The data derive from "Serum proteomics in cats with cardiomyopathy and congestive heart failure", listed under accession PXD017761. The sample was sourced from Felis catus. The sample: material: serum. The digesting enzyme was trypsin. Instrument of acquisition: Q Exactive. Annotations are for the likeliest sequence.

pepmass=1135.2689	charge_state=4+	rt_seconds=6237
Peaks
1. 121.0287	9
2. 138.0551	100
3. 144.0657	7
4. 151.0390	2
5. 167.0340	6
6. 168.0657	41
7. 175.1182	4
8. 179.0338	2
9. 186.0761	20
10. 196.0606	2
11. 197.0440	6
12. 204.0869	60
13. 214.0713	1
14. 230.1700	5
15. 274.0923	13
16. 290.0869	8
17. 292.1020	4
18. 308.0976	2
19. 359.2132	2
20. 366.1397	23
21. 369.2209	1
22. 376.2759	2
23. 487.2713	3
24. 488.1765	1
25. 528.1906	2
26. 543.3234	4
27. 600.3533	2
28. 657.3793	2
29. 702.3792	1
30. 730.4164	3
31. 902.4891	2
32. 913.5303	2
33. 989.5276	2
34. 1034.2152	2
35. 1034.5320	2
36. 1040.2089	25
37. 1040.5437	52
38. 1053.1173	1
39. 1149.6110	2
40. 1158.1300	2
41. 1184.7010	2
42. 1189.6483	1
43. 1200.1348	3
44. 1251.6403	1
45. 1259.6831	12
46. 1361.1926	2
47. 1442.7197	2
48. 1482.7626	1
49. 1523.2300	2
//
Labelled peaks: y1 +R 175.1182, y5 543.3234, y9 913.5303, y12 +TGL 1184.7010, b5 702.3792, b7 +LS 902.4891, y15-H2O 1482.7626, b13-NH3 1442.7197, oxonium HexNAc fragment 138.0551, oxonium HexNAc fragment 144.0657, oxonium HexNAc-2H2O 168.0657, oxonium HexNAc-H2O 186.0761, oxonium HexNAc 204.0869, oxonium NeuAc-H2O 274.0923, oxonium NeuGc-H2O 290.0869, oxonium NeuAc 292.1020, oxonium NeuGc 308.0976, oxonium HexHexNAc 366.1397, oxonium Hex2HexNAc 528.1906, Y0 2+ 1158.1300, Y1 2+ 1259.6831, Y2 2+ 1361.1926, cleaved tag 230.1700
Interpretation: [TMT6plex]-AGALC[Carbamidomethyl]LSN[Glycan:HexNAc4Hex5NeuAc1NeuGc1]DTGLGLSLPASLR with an M+2 precursor
ID confidence: good
Mods: a TMT 6/10/11-plex tag on the N-terminus, carbamidomethylation on C5 and an N-glycan of composition HexNAc4Hex5NeuAc1NeuGc1 on N8; Chemical formula: C180[13C]4H308N33[15N]O94S; Calculated mass: 4535.0191 Da; Intensity explained: 70%; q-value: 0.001; Source protein: Alpha-2-macroglobulin (A2M, A0ABI7YCN6); Location: 759-779; Precursor neutral mass: 4537.046 Da (M+2 peak); Residues whose order the peaks leave open: A1-C5, L6-S7, N8-D9, T10-L12, G13-L16, P17-L20